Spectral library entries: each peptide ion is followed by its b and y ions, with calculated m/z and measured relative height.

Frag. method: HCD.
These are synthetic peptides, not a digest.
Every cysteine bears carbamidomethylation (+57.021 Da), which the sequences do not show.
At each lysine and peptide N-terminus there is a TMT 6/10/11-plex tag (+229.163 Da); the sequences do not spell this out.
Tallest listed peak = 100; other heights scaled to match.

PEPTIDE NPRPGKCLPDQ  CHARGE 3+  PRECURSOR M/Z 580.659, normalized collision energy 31
147.08 33 y(1)+
299.19 50 b(3)++
344.21 83 b(1)+
359.16 100 y(3)+
572.31 17 y(8)++
691.41 33 b(8)++
698.88 67 y(10)++
797.45 17 b(10)++

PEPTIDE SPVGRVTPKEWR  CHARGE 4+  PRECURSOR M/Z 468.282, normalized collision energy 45
175.12 52 y(1)+
317.20 100 b(1)+
361.20 74 y(2)+
363.73 17 b(5)++
413.26 2 b(6)++
414.26 4 b(2)+
424.25 2 y(4)++
460.96 6 b(9)+++
472.78 17 y(5)++
490.24 4 y(3)+
503.98 8 b(10)+++
513.32 19 b(3)+
518.64 3 y(11)+++
523.30 6 y(6)++
566.00 2 b(11)+++
570.34 7 b(4)+
572.84 6 y(7)++
679.40 1 y(9)++
777.46 1 y(11)++
944.55 3 y(5)+

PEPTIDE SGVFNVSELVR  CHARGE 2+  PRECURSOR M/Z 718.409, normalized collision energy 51
175.12 89 y(1)+
274.19 8 y(2)+
317.20 30 b(1)+
374.22 65 b(2)+
387.27 14 y(3)+
473.29 100 b(3)+
516.31 3 y(4)+
603.35 5 y(5)+
620.36 54 b(4)+
702.41 2 y(6)+
734.40 73 b(5)+
816.46 3 y(7)+
833.47 7 b(6)+
920.50 4 b(7)+
963.53 1 y(8)+
1049.55 1 b(8)+

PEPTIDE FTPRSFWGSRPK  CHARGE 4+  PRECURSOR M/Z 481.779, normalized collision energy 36
237.17 19 y(2)++
358.73 3 y(4)++
366.22 19 b(4)++
376.28 43 y(1)+
377.24 22 b(1)+
387.25 37 y(5)++
409.74 5 b(5)++
473.33 100 y(2)+
478.29 46 b(2)+
480.28 52 y(6)++
482.94 11 y(10)+++
483.27 22 b(6)++
484.60 23 b(10)+++
516.63 3 y(11)+++
553.82 23 y(7)++
576.31 17 b(7)++
597.34 60 y(8)++
604.82 26 b(8)++
648.34 18 b(9)++

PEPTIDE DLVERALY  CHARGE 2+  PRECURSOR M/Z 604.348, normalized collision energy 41
182.08 18 y(1)+
295.17 7 y(2)+
345.20 54 b(1)+
421.75 54 b(5)++
457.27 16 b(6)++
458.28 76 b(2)+
513.81 7 b(7)++
522.30 32 y(4)+
557.35 100 b(3)+
651.35 11 y(5)+
686.39 58 b(4)+
750.41 15 y(6)+
842.49 4 b(5)+
863.50 90 y(7)+

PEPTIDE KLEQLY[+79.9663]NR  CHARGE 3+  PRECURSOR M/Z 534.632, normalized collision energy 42
175.12 71 y(1)+
289.16 9 y(2)+
294.22 32 b(1)++
350.76 16 b(2)++
415.28 53 b(3)++
479.31 100 b(4)++
532.19 13 y(3)+
535.85 53 b(5)++
587.43 5 b(1)+
645.28 10 y(4)+
657.37 14 b(6)++
714.39 27 b(7)++
902.38 7 y(6)+
957.61 4 b(4)+
1015.46 16 y(7)+

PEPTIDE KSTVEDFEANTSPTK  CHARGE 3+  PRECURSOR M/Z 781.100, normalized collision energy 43
287.69 8 y(3)++
294.22 4 b(1)++
337.73 5 b(2)++
376.28 44 y(1)+
388.26 22 b(3)++
437.79 8 b(4)++
477.32 29 y(2)+
502.31 16 b(5)++
559.83 100 b(6)++
574.38 55 y(3)+
587.43 11 b(1)+
633.36 10 b(7)++
661.41 17 y(4)+
674.46 4 b(2)+
697.88 12 b(8)++
733.40 1 b(9)++
762.46 5 y(5)+
775.51 5 b(3)+
874.58 3 b(4)+
876.50 2 y(6)+
947.54 2 y(7)+
1003.62 3 b(5)+
1118.65 5 b(6)+